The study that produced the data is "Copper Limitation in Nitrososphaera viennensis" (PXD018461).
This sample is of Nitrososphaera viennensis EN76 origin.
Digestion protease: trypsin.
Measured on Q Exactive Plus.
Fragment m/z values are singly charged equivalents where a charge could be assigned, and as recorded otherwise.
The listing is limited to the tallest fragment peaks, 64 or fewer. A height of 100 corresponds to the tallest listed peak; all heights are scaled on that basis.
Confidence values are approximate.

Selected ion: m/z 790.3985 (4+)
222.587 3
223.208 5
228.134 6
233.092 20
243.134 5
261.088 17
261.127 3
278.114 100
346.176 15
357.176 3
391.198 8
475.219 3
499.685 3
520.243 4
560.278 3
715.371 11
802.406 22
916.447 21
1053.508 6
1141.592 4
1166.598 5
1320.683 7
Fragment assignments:
715.371	y7
802.406	y8
916.447	y9
1053.508	y10
1166.598	y11
278.114	b2
391.198	b3
520.243	b4
261.088	b2-NH3
228.134	int. NI
243.134	int. IE
357.176	int. NIE
Possible peptides:
  YNIEYVDEDGTKKNPIILHNSPSGAVER | high, 90%
Chemical formula: C138H216N38O47 | Calculated monoisotopic mass: 3157.5680 Da | Bond coverage: 8 of 27 | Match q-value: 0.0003 | Protein: Threonine--tRNA ligase (thrS, A0A060HL75) | Location: 464-491 | Precursor neutral mass: 3157.565 Da | Order taken from the database: Y1-N2, Y5-I17, P22-R28